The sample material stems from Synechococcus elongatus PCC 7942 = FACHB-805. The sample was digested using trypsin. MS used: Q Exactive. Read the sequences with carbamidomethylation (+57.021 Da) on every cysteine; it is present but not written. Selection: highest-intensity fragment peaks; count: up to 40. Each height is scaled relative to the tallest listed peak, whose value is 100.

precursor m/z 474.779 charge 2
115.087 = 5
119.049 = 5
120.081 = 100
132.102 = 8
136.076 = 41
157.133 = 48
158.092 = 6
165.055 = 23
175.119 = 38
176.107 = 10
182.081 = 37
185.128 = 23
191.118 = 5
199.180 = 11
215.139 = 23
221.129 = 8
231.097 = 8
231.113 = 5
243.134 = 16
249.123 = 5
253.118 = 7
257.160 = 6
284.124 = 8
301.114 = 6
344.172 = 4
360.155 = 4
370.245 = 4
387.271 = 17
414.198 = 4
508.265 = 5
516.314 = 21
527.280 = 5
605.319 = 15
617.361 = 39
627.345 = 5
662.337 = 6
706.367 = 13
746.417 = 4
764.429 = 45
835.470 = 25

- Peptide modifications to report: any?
  The answer is no.

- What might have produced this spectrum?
  LAFTELVR
Est. probability: 0.99

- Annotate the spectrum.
  120.081  imm. F
157.133  a2+
158.092  y1-NH3+
175.119  y1+
185.128  b2+
215.139  internal-EL-CO
221.129  internal-FT-CO
231.097  internal-TE
231.113  internal-FT-H2O
243.134  internal-EL
249.123  internal-FT
257.160  y2-NH3+
370.245  y3-NH3+
387.271  y3+
516.314  y4+
617.361  y5+
746.417  y6-H2O+
764.429  y6+
835.470  y7+

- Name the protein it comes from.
  Sigma-24 (FecI-like) (Synpcc7942_1923, Q31LW6), residues 43 to 50.

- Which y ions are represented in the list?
  y1, y3, y4, y5, y6 and y7.

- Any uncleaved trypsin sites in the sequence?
  None present.

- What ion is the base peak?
  The signal at m/z 120.081 corresponds to imm. F, namely the immonium ion of phenylalanine.